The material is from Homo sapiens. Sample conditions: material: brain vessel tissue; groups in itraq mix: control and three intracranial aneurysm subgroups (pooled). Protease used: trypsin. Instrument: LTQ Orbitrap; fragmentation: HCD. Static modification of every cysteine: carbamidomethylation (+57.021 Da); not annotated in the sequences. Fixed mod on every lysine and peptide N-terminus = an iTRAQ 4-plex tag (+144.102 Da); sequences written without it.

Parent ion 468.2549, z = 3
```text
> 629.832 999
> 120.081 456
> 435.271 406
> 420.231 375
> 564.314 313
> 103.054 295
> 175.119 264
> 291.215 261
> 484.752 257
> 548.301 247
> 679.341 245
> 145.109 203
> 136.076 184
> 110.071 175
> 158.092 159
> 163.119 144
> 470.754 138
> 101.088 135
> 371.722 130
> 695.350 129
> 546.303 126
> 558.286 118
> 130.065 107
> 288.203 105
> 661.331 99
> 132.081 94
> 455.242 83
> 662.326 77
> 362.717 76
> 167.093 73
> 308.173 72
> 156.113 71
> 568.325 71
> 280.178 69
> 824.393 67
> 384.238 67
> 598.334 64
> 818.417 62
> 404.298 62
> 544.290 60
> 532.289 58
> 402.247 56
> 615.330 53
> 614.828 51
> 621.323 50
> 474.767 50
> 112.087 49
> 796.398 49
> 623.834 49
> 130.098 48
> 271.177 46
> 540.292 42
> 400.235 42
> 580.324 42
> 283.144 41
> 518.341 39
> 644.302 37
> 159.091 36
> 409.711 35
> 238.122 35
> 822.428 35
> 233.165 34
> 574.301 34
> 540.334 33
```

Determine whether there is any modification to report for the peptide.
No, nothing to report.

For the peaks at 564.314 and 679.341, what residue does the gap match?
The gap amounts to 115.027; the matching residue is aspartate (D) at residue mass 115.027.

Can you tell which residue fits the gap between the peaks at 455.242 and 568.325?
The observed gap, 113.083, agrees with the residue mass of leucine or isoleucine (L/I), 113.084.

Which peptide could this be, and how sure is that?
YFIRDEFLR (firm, 99%)

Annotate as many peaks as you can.
112.087 [imm(R-NH3)], 120.081 [imm(F)], 136.076 [imm(Y)], 145.109 [cleaved tag], 158.092 [y1-NH3], 175.119 [y1], 271.177 [y2-NH3], 280.178 [a1], 288.203 [y2], 308.173 [b1], 362.717 [b4++], 409.711 [y6-NH3++], 420.231 [b5++], 435.271 [y3], 455.242 [b2], 474.767 [y7++], 484.752 [b6++], 532.289 [int FIRD], 540.334 [a3], 546.303 [y4-H2O], 548.301 [y8++], 558.286 [b7++], 564.314 [y4], 568.325 [b3], 614.828 [b8++], 615.330 [b8++ iso1], 661.331 [y5-H2O], 679.341 [y5], 818.417 [y6-NH3], 822.428 [b5-NH3]

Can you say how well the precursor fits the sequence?
The calculated m/z is 468.2582, so the error is -7.0 ppm.